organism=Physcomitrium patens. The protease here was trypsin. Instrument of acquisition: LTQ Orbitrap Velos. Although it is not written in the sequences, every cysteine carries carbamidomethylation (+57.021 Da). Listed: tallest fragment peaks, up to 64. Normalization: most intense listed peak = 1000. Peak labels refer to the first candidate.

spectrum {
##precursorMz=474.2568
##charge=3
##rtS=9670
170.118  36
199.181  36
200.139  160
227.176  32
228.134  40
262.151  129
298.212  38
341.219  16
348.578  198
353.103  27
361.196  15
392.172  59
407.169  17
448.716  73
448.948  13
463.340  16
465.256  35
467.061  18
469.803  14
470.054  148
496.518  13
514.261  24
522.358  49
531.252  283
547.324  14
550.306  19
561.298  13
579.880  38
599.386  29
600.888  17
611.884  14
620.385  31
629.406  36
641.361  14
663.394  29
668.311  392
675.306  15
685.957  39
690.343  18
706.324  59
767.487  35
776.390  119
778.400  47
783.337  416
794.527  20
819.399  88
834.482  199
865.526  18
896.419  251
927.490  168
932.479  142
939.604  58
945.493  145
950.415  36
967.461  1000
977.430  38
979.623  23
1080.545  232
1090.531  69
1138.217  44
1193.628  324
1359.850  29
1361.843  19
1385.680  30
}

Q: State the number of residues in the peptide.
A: 13 residues long.

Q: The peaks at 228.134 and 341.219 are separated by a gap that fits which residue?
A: Spacing 113.085 -> leucine or isoleucine (L/I), residue mass 113.084.

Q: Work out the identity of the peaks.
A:
199.181: IL-CO internal
200.139: a(2)
227.176: IL internal
228.134: b(2)
262.151: y(2)
298.212: LIA internal
341.219: b(3)
392.172: y(7)^2
407.169: DHGP internal
448.716: y(8)^2
531.252: y(5)
668.311: y(6)
783.337: y(7)
896.419: y(8)
967.461: y(9)
1080.545: y(10)
1193.628: y(11)

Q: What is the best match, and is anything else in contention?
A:
1. NILIAIDHGPDSR [confident]

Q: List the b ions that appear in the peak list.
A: b2 and b3.